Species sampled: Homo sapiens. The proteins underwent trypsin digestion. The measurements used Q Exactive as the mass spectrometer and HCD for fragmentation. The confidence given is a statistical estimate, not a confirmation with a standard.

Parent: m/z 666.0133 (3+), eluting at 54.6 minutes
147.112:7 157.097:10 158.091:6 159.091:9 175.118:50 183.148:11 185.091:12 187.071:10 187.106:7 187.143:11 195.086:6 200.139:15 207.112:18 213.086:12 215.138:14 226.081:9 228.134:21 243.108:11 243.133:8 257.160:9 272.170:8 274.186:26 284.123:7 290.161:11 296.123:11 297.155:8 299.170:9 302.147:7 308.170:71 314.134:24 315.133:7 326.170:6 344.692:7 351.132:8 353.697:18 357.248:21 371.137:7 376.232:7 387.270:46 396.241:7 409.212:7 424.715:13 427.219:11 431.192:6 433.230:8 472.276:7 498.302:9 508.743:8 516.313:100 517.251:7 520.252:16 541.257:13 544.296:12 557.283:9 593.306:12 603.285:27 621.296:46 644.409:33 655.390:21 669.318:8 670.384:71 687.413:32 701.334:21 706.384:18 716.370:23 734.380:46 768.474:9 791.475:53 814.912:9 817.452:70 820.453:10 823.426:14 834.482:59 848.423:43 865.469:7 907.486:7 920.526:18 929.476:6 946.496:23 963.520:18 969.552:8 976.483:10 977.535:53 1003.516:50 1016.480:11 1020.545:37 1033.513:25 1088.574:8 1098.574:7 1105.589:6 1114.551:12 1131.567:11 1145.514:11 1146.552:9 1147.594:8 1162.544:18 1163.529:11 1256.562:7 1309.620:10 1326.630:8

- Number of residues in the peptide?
  The peptide has 17 residues.

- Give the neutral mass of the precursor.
  1995.018 Da, obtained as 3 × (m/z − 1.00728).

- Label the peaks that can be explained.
  - y1-17, 158.09
- y1, 175.12
- int(PD-28), 185.09
- int(GE), 187.07
- int(TL-28), 187.14
- int(GH), 195.09
- int(LN-28), 200.14
- int(PD), 213.09
- int(TL), 215.14
- int(LN), 228.13
- int(NQ), 243.11
- int(EL), 243.13
- y2-17, 257.16
- y2, 274.19
- b3-18, 290.16
- int(PDT-18), 296.12
- b6-18(2+), 302.15
- b3, 308.17
- int(PDT), 314.13
- y3, 387.27
- b8(2+), 424.72
- int(PDTL), 427.22
- y4-18, 498.30
- b10-17(2+), 508.74
- y4, 516.31
- b10(2+), 517.25
- b5, 520.25
- int(PDTLN), 541.26
- a6, 593.31
- b6-18, 603.29
- b6, 621.30
- int(PDTLNQ), 669.32
- y5-17, 670.38
- y5, 687.41
- a7, 706.38
- b7-18, 716.37
- b7, 734.38
- y6-17, 817.45
- y6, 834.48
- b8, 848.42
- y7-17, 946.50
- y7, 963.52
- b9, 976.48
- y8-17, 1003.52
- b10-17, 1016.48
- y8, 1020.55
- y9-17, 1131.57
- b11-17, 1145.51
- b11, 1162.54
- b12, 1309.62

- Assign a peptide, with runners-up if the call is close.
  LGHPDTLNQGEFK[Carbamyl]ELVR - 0.90

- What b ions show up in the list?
  b3, b5, b6, b7, b8, b9, b10, b11 and b12.